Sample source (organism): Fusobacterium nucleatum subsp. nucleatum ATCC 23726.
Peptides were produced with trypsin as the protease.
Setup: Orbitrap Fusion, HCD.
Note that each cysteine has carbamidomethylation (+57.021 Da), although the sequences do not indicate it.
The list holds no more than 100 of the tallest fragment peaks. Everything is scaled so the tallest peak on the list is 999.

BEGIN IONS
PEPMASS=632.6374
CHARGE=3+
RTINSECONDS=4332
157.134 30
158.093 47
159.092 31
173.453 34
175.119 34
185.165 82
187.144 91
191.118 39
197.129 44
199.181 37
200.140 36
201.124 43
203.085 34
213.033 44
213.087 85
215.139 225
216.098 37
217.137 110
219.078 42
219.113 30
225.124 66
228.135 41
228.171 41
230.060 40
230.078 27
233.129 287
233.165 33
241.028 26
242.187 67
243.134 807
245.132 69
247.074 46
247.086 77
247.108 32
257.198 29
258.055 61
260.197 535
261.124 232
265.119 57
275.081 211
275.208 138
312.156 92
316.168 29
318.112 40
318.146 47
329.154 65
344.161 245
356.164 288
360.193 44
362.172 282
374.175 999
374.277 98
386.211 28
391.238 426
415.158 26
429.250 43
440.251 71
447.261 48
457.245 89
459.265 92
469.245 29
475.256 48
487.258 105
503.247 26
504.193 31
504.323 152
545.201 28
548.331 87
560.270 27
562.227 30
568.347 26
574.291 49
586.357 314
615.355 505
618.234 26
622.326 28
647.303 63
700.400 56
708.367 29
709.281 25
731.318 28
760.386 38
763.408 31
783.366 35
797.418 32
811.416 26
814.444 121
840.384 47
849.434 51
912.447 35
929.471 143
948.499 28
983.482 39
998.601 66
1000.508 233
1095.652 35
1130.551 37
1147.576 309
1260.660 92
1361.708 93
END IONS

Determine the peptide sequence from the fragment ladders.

With m/z 632.6374 and charge 3+, the precursor has a neutral mass of 1894.890 Da.

From a start of water plus a proton (19.018), the y ions read from the C-terminal end:
y2 275.208: +256.190 = maybe K + K
y3 374.277: +99.069 = V
y5 586.357: +212.080 = a gap that may be D + P (this step gives no order)
y6 700.400: +114.043 = N
y7 814.444: +114.044 = N
y8 929.471: +115.027 = D
y9 1000.508: +71.037 = A
y10 1147.576: +147.068 = F
y11 1260.660: +113.084 = L/I
y12 1361.708: +101.048 = T
From the final y ion to the whole peptide (MH+): 534.19 = an unread stretch

These singly charged ions give only part of the sequence: [gap 534.19]TLFADNN[gap 212.080]V[gap 256.190]. Mass does not tell L from I, so L stands for either.

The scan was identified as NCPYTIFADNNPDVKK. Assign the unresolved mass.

534.19 Da is NC[+57.0215]PY, whose residues add up to 534.190.
212.080 Da is PD, whose residues add up to 212.080.
256.190 Da is KK, whose residues add up to 256.190.
Whole peptide: calculated 1894.888 Da, measured 1894.890.

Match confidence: 99%
Explained peaks:
y5 586.357
y10 1147.576
int(PYT) 362.172
int(PYT-H2O) 344.161
y9 1000.508
b2 275.081
y8 929.471
y2 275.208
y7 814.444
y3 374.277
y12 1361.708
int(PDV) 312.156
y11 1260.660
a2 247.086
int(PDVK) 440.251
b2-NH3 258.055
y6 700.400
y10++ 574.291
int(PYTI) 475.256
y9-NH3 983.482
y10-NH3 1130.551
y8-NH3 912.447
y7-NH3 797.418
y2-H2O 257.198
b6-H2O 731.318
y11-NH3++ 622.326
int(ADNN) 415.158
y14++ 811.416
b5-H2O 618.234
y5-H2O 568.347